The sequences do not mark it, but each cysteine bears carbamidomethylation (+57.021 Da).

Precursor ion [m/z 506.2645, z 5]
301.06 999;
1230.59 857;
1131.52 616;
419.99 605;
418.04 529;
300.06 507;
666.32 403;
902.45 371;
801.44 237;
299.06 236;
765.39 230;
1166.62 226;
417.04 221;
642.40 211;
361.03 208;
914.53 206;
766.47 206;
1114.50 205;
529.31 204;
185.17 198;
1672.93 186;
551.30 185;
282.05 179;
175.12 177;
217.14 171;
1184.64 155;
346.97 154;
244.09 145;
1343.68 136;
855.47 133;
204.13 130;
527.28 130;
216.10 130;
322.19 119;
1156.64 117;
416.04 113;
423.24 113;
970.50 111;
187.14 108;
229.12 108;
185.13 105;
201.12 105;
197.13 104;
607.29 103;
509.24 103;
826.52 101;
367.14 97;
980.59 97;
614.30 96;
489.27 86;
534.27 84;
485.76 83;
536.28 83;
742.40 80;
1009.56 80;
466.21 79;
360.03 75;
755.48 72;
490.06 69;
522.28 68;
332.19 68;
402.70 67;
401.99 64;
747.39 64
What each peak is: 175.12 [y(1) +R], 322.19 [y(2) +F], 423.24 [y(3) +T], 551.30 [y(4) +Q], 666.32 [y(5) +D], 765.39 [y(6) +V], 902.45 [y(7) +H], 509.24 [y(8)²⁺ +D], 1131.52 [y(9) +N], 1230.59 [y(10) +V], 1343.68 [y(11) +I], 185.13 [b(2) +IA], 614.30 [b(5) +EHY], 742.40 [b(6) +K], 855.47 [b(7) +L], 970.50 [b(8) +D], 485.76 [b(8)²⁺], 1184.64 [b(10) +LT], 534.27 [y(4)-NH3], 747.39 [y(6)-H2O], 1114.50 [y(9)-NH3], 607.29 [y(10)-NH3²⁺], 1166.62 [b(10)-H2O], 1156.64 [a(10)], 367.14 [NDH internal], 466.21 [VNDH internal]
Proposed peptides:
- IAEHYKLDLTIVNDHVDQTFR, probability 99%
Mods: none; Precursor mass error: -0.2 ppm; Matched intensity: 41%; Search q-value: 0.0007; Observed mass: 2526.286 Da; Order not fixed by the main ion series: I1-A2, E3-Y5, L9-T10

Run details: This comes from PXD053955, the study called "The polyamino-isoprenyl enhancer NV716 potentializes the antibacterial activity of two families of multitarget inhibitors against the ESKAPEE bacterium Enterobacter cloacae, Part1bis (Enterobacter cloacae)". The biological source of the sample is Enterobacter cloacae. The proteins underwent trypsin digestion. Measurements were performed with Q Exactive Plus as the instrument. Fragments with a clear isotope pattern were recalculated as singly charged ions.